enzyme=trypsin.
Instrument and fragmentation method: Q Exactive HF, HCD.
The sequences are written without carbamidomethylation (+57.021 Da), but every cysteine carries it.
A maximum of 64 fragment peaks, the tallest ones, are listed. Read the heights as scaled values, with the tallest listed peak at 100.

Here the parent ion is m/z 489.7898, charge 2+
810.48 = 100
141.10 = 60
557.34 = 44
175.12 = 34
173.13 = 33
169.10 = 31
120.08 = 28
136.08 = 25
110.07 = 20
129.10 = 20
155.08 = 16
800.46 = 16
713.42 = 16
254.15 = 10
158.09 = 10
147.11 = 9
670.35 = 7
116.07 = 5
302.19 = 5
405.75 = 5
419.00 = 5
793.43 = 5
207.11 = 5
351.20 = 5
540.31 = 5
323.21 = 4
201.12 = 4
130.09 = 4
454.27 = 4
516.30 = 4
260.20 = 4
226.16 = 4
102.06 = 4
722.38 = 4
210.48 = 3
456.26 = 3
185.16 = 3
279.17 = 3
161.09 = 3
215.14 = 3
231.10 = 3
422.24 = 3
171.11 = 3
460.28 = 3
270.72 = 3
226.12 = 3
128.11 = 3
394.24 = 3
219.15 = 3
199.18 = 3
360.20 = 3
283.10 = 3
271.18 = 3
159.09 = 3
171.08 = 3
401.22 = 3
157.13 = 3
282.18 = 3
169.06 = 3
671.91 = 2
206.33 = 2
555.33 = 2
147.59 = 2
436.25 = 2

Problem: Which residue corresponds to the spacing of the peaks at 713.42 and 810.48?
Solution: The separation is 97.06, consistent with proline (P) at residue mass 97.05.

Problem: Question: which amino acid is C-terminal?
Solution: R = arginine.

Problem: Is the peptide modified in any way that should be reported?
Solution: No, none.

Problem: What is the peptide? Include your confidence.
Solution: APPGVPAITR
Probability correct: 99%

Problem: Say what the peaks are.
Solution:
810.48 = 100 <y(8)+>
141.10 = 60 <a(2)+>
557.34 = 44 <y(5)+>
175.12 = 34 <y(1)+>
173.13 = 33 <unknown>
169.10 = 31 <b(2)+>
120.08 = 28 <unknown>
136.08 = 25 <unknown>
110.07 = 20 <unknown>
129.10 = 20 <unknown>
155.08 = 16 <int(PG)>
800.46 = 16 <unknown>
713.42 = 16 <y(7)+>
254.15 = 10 <int(PGV)>
158.09 = 10 <y(1)-NH3+>
147.11 = 9 <unknown>
670.35 = 7 <unknown>
116.07 = 5 <unknown>
302.19 = 5 <unknown>
405.75 = 5 <y(8)++>
419.00 = 5 <unknown>
793.43 = 5 <unknown>
207.11 = 5 <unknown>
351.20 = 5 <int(PPGV)>
540.31 = 5 <y(5)-NH3+>
323.21 = 4 <unknown>
201.12 = 4 <unknown>
130.09 = 4 <unknown>
454.27 = 4 <y(9)++>
516.30 = 4 <unknown>
260.20 = 4 <unknown>
226.16 = 4 <unknown>
102.06 = 4 <unknown>
722.38 = 4 <unknown>
210.48 = 3 <unknown>
456.26 = 3 <unknown>
185.16 = 3 <unknown>
279.17 = 3 <y(5)++>
161.09 = 3 <unknown>
215.14 = 3 <int(IT)>
231.10 = 3 <unknown>
422.24 = 3 <b(5)+>
171.11 = 3 <unknown>
460.28 = 3 <unknown>
270.72 = 3 <unknown>
226.12 = 3 <unknown>
128.11 = 3 <unknown>
394.24 = 3 <a(5)+>
219.15 = 3 <unknown>
199.18 = 3 <unknown>
360.20 = 3 <unknown>
283.10 = 3 <unknown>
271.18 = 3 <unknown>
159.09 = 3 <unknown>
171.08 = 3 <unknown>
401.22 = 3 <unknown>
157.13 = 3 <unknown>
282.18 = 3 <int(PAI)>
169.06 = 3 <unknown>
671.91 = 2 <unknown>
206.33 = 2 <unknown>
555.33 = 2 <unknown>
147.59 = 2 <unknown>
436.25 = 2 <unknown>

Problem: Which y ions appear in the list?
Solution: y1, y5, y7, y8 and y9.

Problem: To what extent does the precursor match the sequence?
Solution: The error is -0.8 ppm, given a calculated m/z of 489.7902.

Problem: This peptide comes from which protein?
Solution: Uncharacterized protein (PHATRDRAFT_44924, B7FW47), residues 682 to 691.

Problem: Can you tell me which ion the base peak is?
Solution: The ion y(8)+ accounts for m/z 810.48: the last 8 residues (PGVPAITR), charge 1+.